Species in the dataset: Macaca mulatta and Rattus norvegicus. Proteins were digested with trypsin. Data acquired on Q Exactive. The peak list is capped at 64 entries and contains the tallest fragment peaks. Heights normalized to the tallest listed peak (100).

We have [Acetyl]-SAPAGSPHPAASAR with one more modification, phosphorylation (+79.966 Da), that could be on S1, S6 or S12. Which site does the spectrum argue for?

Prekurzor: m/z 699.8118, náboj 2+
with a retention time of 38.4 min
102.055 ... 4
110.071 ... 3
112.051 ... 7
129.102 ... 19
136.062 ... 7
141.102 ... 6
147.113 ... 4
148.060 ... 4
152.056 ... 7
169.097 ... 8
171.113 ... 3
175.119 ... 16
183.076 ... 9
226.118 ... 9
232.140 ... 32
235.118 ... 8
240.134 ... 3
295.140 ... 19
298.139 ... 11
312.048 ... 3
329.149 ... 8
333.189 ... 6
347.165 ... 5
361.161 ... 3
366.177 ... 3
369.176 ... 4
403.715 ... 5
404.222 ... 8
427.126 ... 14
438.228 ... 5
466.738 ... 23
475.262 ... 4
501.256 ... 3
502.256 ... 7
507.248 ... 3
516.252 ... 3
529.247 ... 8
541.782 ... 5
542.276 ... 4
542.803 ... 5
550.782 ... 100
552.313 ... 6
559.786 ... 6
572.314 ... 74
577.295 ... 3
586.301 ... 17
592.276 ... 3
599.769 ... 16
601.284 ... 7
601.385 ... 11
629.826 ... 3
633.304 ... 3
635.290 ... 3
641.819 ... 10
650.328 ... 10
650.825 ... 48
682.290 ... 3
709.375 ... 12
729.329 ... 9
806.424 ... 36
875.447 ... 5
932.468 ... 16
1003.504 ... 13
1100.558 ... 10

The modification is on S6: [Acetyl]-SAPAGS[Phospho]PHPAASAR. With the modification on S6 there is a fit to b3 at 298.139, b4 at 369.176 and y12^2 at 599.769; with it on S1 there is not. The signal assigned to y6 at 572.314, y7 at 709.375 and y8 at 806.424 is compatible with S6 and not with S12.

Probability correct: 99%
Fragment ions:
y1: 175.119
y3: 333.189
y4: 404.222
y5: 475.262
y6: 572.314
y7: 709.375
y8: 806.424
y8^2: 403.715
y12^2: 599.769
y13^2: 635.290
b3: 298.139
b4: 369.176
y9-H3PO4: 875.447
y9-H3PO4^2: 438.228
y10-H3PO4: 932.468
y10-H3PO4^2: 466.738
y11-H3PO4: 1003.504
y11-H3PO4^2: 502.256
y12-H3PO4: 1100.558
y12-H3PO4^2: 550.782
y13-H3PO4^2: 586.301
b2-H2O: 183.076
b7-H3PO4: 592.276
b8-H3PO4: 729.329
a1: 102.055
p-H3PO4^2: 650.825
internal AP-CO: 141.102
internal AP: 169.097
internal PAG: 226.118
internal PH: 235.118
internal APA: 240.134
H immonium: 110.071